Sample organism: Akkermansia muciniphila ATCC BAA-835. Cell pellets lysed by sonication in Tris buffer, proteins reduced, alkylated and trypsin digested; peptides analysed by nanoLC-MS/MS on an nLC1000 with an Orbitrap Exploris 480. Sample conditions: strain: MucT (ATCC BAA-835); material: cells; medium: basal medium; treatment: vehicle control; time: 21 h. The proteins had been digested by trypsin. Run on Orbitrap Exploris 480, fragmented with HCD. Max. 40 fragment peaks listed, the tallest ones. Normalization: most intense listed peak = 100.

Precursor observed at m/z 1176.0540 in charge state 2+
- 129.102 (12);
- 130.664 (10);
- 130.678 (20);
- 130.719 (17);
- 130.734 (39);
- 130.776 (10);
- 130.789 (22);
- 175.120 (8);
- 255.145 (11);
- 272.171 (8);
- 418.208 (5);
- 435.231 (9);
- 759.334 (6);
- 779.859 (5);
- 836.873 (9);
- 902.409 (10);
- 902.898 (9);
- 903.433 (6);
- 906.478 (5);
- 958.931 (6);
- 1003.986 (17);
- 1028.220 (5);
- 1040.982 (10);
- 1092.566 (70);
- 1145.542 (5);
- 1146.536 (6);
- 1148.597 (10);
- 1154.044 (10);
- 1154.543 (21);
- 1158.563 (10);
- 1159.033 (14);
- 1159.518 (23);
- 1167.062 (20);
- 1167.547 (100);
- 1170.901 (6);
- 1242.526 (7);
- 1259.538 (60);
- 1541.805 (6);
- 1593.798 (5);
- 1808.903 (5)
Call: NTESNGRFHTDWLNMIYPR
Confidence: 99%
Mods: none
Calculated monoisotopic mass: 2350.0913 Da
Share of listed intensity explained: 57%
Backbone bonds with an ion: 11 of 18
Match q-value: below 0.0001
Protein: site-specific DNA-methyltransferase (adenine-specific) (Amuc_1521, B2ULF5)
Protein positions: 170-188
Taxon: Akkermansia muciniphila
Precursor neutral mass: 2350.093 Da
Order taken from the database: N1-E3, S4-N5, G6-R7, F8-D11
Annotation:
ion	m/z
y1	175.120
y2-17	255.145
y2	272.171
y3-17	418.208
y3	435.231
b7	759.334
b13^2+	779.859
b14^2+	836.873
b15^2+	902.409
y14^2+	903.433
y7	906.478
b16^2+	958.931
y16^2+	1003.986
y8	1092.566
precursor-18^2+	1167.062
precursor-17^2+	1167.547
b11-17	1242.526
b11	1259.538